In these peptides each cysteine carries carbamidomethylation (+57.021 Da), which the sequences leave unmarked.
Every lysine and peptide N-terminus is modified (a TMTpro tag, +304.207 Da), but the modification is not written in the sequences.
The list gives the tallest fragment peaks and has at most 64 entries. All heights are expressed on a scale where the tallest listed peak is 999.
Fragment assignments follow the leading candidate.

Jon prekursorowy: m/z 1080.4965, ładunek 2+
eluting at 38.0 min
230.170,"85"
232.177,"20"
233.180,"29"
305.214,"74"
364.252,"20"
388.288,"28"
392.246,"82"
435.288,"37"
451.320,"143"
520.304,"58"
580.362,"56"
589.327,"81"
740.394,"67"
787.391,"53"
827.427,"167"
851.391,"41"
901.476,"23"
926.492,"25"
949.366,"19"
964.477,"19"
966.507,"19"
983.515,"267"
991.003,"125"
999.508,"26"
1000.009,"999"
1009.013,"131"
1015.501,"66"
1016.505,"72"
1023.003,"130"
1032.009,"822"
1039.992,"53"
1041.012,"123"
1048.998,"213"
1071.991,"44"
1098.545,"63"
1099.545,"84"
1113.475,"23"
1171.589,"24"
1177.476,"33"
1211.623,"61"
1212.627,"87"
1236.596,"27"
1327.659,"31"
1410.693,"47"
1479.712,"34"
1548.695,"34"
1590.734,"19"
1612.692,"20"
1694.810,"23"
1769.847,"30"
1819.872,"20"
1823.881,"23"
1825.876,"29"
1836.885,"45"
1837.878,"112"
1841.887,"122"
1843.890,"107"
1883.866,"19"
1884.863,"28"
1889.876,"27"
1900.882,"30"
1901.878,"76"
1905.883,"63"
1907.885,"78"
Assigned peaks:
451.320	y1
580.362	y2
740.394	y3
827.427	y4
926.492	y5
983.515	y6
1098.545	y7
1211.623	y8
392.246	b1
520.304	b2
949.366	b5
1177.476	b7
589.327	b3-98
851.391	b5-98
964.477	b6-98
1113.475	b7-64
364.252	a1
1071.991	prec-17^2+
305.214	tag ion
1099.545	y7 isotope
1212.627	y8 isotope
Candidates, best first:
- SQS(ph)M(ox)DIDGVSCEK | secure, 99%
Modifications: phosphorylation on S3 and oxidation on M4 | Cleavages seen: 10 of 12 | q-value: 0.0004 | Species: Homo sapiens | Residues the ladder does not order: S3-D5

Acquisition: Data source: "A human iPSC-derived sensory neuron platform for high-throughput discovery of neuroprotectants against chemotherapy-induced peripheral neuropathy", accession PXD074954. Sample species: Homo sapiens. Protein cleavage by trypsin. Spectra were recorded on Orbitrap Ascend using HCD fragmentation.